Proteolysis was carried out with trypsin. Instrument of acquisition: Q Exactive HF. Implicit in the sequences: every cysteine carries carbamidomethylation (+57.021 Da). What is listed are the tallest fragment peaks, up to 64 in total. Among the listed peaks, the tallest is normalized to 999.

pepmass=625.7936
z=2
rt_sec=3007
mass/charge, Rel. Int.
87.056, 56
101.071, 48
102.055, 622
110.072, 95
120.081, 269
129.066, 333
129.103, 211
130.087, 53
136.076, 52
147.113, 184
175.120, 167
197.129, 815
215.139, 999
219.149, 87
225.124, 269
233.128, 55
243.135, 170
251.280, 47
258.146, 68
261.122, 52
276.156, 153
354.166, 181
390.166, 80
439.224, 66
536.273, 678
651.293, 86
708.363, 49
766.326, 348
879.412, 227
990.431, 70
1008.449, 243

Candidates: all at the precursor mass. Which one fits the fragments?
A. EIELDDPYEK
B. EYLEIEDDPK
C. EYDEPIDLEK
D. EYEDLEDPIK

EIELDDPYEK (A). b and y ions with a match: 9 for A, 1 for B, 2 for C and 1 for D.

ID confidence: very strong
Ion assignments:
* 147.113 = y1 +K
* 276.156 = y2 +E
* 439.224 = y3 +Y
* 536.273 = y4 +P
* 651.293 = y5 +D
* 766.326 = y6 +D
* 879.412 = y7 +L
* 1008.449 = y8 +E
* 243.135 = b2 +EI
* 129.103 = y1-H2O
* 130.087 = y1-NH3
* 258.146 = y2-H2O
* 225.124 = b2-H2O
* 354.166 = b3-H2O
* 102.055 = a1
* 215.139 = a2
* 233.128 = internal PY-CO
* 261.122 = internal PY
* 390.166 = internal PYE
* 136.076 = imm(Y)